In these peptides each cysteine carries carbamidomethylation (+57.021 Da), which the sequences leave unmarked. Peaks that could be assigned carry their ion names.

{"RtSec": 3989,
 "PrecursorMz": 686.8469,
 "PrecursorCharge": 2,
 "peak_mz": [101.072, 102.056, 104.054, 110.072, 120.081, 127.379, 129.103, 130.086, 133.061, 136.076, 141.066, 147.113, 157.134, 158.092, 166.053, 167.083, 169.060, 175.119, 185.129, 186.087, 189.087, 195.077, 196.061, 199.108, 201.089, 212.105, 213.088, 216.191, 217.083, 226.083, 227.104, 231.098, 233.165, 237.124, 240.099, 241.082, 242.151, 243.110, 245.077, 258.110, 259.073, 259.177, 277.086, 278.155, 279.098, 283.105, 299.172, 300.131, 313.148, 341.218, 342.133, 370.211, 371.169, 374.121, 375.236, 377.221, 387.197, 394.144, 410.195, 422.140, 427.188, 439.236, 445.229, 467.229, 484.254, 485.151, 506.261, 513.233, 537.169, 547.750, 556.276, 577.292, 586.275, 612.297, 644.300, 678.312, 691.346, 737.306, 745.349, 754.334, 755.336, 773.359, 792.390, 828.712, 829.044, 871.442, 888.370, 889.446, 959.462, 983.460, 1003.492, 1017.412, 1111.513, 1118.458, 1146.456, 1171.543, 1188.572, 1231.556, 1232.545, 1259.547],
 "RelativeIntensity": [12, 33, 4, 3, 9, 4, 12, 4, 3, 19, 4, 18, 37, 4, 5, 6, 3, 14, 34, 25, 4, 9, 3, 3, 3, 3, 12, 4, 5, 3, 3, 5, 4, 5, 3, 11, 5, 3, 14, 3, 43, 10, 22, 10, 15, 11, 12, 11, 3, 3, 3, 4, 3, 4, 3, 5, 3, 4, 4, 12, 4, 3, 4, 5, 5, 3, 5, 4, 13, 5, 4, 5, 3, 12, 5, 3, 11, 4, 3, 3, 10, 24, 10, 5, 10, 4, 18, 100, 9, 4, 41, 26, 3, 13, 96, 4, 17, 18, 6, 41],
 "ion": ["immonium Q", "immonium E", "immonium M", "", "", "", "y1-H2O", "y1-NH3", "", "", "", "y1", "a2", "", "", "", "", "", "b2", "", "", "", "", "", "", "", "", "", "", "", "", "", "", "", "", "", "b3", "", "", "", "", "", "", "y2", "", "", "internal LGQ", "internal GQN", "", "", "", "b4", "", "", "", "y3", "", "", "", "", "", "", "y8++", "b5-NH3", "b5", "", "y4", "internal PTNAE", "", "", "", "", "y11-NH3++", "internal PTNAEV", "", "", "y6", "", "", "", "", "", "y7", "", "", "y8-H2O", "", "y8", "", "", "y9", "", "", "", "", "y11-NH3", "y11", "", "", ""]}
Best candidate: ALGQNPTNAEVMK (prob. 99%)
Modifications: none | Mass error: -1.7 ppm | Cleavages seen: 10 of 12 | From protein: Myosin light polypeptide 6 (MYL6, P02607) | Location: 38-50 | Organism: Gallus gallus | Observed mass: 1371.679 Da

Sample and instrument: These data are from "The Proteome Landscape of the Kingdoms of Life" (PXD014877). Conditions of this sample: organism: Gallus gallus; fraction: high-pH fraction 7. Digestion of the proteins employed trypsin. Mass spectrometer Q Exactive, fragmentation HCD.